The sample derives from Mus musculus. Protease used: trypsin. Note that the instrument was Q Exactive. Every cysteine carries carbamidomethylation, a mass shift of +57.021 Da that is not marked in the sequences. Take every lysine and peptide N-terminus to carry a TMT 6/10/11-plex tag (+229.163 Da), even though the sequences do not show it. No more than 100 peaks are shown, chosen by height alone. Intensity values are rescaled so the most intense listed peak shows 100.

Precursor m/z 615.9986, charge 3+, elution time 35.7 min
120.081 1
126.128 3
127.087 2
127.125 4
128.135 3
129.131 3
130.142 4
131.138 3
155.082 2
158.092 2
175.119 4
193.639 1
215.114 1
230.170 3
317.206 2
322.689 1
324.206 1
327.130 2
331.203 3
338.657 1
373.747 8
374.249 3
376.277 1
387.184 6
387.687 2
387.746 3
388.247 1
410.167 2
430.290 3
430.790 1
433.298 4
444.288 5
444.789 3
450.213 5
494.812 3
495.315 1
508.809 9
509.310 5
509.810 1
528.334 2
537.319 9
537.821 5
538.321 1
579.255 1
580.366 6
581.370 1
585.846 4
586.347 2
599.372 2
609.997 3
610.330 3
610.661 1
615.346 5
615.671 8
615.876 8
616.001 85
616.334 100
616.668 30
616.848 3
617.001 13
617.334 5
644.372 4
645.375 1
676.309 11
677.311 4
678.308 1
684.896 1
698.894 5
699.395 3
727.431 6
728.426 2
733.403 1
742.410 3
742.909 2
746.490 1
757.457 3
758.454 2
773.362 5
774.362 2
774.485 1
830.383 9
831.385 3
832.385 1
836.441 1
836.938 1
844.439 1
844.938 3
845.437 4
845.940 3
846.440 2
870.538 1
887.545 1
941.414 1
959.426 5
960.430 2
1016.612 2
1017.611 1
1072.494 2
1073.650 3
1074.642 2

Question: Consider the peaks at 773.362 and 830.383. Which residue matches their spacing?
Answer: A residue mass of 57.021, that of glycine (G), matches the observed gap of 57.021.

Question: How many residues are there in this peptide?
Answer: The peptide is 14 residues long.

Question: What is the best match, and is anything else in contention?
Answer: RFQILEGPPESMGR (almost certain, 99%)

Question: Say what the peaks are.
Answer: 120.081 = imm(F), 126.128 = tag reporter, 127.087 = GP-CO internal, 127.125 = tag reporter, 128.135 = tag reporter, 129.131 = tag reporter, 130.142 = tag reporter, 131.138 = tag reporter, 155.082 = GP internal, 158.092 = y1-NH3, 175.119 = y1, 193.639 = b1++, 215.114 = y2-NH3, 230.170 = cleaved tag, 322.689 = b3-NH3++, 331.203 = b3++, 338.657 = y6++, 387.184 = y7++, 387.687 = y7++ M+1, 387.746 = b4++, 388.247 = b4++ M+1, 444.288 = b5++, 444.789 = b5++ M+1, 450.213 = y4, 508.809 = b6++, 509.310 = b6++ M+1, 509.810 = b6++ M+2, 537.319 = b7++, 537.821 = b7++ M+1, 538.321 = b7++ M+2, 579.255 = y5, 585.846 = b8++, 586.347 = b8++ M+1, 609.997 = precursor-H2O+++, 610.330 = precursor-H2O+++ M+1, 610.661 = precursor-H2O+++ M+2, 616.001 = precursor+++, 616.334 = precursor+++ M+1, 616.668 = precursor+++ M+2, 617.001 = precursor+++ M+3, 644.372 = b3-NH3, 645.375 = b3-NH3 M+1, 676.309 = y6, 677.311 = y6 M+1, 698.894 = b10++, 699.395 = b10++ M+1, 733.403 = b11-H2O++, 742.410 = b11++, 742.909 = b11++ M+1, 746.490 = a4, 757.457 = b4-NH3, 758.454 = b4-NH3 M+1, 773.362 = y7, 774.362 = y7 M+1, 774.485 = b4, 830.383 = y8, 831.385 = y8 M+1, 832.385 = y8 M+2, 836.441 = b13++, 836.938 = b13++ M+1, 870.538 = b5-NH3, 941.414 = y9-H2O, 959.426 = y9, 960.430 = y9 M+1, 1016.612 = b6, 1017.611 = b6 M+1

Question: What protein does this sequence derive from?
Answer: Rab GDP dissociation inhibitor alpha (Gdi1, P50396), residues 55 to 68.

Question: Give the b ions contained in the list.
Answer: b1, b3, b4, b5, b6, b7, b8, b10, b11 and b13.

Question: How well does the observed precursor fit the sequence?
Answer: That is an error of -1.6 ppm, since the calculated m/z is 615.9996.